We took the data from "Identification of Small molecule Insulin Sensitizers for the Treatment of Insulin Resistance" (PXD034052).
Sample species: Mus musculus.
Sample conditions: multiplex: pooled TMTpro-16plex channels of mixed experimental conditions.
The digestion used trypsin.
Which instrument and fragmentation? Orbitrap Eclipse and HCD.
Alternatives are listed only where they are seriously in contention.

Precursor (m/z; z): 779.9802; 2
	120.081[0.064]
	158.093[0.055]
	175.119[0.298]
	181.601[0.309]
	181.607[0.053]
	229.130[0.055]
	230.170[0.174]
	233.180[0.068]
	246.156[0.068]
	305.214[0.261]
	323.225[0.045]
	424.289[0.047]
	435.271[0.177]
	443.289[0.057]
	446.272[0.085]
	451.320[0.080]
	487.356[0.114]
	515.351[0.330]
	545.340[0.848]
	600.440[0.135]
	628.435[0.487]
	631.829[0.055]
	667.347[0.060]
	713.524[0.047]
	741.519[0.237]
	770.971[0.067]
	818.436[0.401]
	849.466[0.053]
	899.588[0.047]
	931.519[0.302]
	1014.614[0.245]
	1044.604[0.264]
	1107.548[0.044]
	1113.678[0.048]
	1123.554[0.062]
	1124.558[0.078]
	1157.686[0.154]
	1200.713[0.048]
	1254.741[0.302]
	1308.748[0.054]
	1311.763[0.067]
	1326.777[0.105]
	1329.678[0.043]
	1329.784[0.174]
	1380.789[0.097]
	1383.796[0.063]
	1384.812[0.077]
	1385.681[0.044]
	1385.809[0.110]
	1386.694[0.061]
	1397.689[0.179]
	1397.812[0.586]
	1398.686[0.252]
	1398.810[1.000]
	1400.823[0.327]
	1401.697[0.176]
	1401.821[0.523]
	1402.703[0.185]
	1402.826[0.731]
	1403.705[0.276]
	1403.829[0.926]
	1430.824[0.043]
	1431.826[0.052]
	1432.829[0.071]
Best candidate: (+304.21)-PLLIGTDVSLAR, probability 0.99
Modifications: a TMTpro tag on the N-terminus; Elemental formula: C64[13C]7H124N16[15N]2O20; Precursor error: +2.8 ppm; Matched intensity: 37%; Bonds covered: 10 of 11; Neutral mass: 1557.946 Da; Stretches of unproven order: G5-T6
Marked peaks:
	120.081[0.064] (?)
	158.093[0.055] (y(1)-NH3)
	175.119[0.298] (y(1))
	181.601[0.309] (?)
	181.607[0.053] (?)
	229.130[0.055] (y(2)-NH3)
	230.170[0.174] (?)
	233.180[0.068] (?)
	246.156[0.068] (y(2))
	305.214[0.261] (whole tag)
	323.225[0.045] (?)
	424.289[0.047] (?)
	435.271[0.177] (?)
	443.289[0.057] (?)
	446.272[0.085] (y(4))
	451.320[0.080] (?)
	487.356[0.114] (a(2))
	515.351[0.330] (b(2))
	545.340[0.848] (y(5))
	600.440[0.135] (a(3))
	628.435[0.487] (b(3))
	631.829[0.055] (?)
	667.347[0.060] (?)
	713.524[0.047] (a(4))
	741.519[0.237] (b(4))
	770.971[0.067] (precursor-H2O 2+)
	818.436[0.401] (y(8))
	849.466[0.053] (?)
	899.588[0.047] (b(6))
	931.519[0.302] (y(9))
	1014.614[0.245] (b(7))
	1044.604[0.264] (y(10))
	1107.548[0.044] (?)
	1113.678[0.048] (b(8))
	1123.554[0.062] (?)
	1124.558[0.078] (?)
	1157.686[0.154] (y(11))
	1200.713[0.048] (b(9))
	1254.741[0.302] (?)
	1308.748[0.054] (?)
	1311.763[0.067] (?)
	1326.777[0.105] (?)
	1329.678[0.043] (?)
	1329.784[0.174] (?)
	1380.789[0.097] (?)
	1383.796[0.063] (?)
	1384.812[0.077] (?)
	1385.681[0.044] (?)
	1385.809[0.110] (?)
	1386.694[0.061] (?)
	1397.689[0.179] (?)
	1397.812[0.586] (?)
	1398.686[0.252] (?)
	1398.810[1.000] (?)
	1400.823[0.327] (?)
	1401.697[0.176] (?)
	1401.821[0.523] (?)
	1402.703[0.185] (?)
	1402.826[0.731] (?)
	1403.705[0.276] (?)
	1403.829[0.926] (?)
	1430.824[0.043] (?)
	1431.826[0.052] (?)
	1432.829[0.071] (?)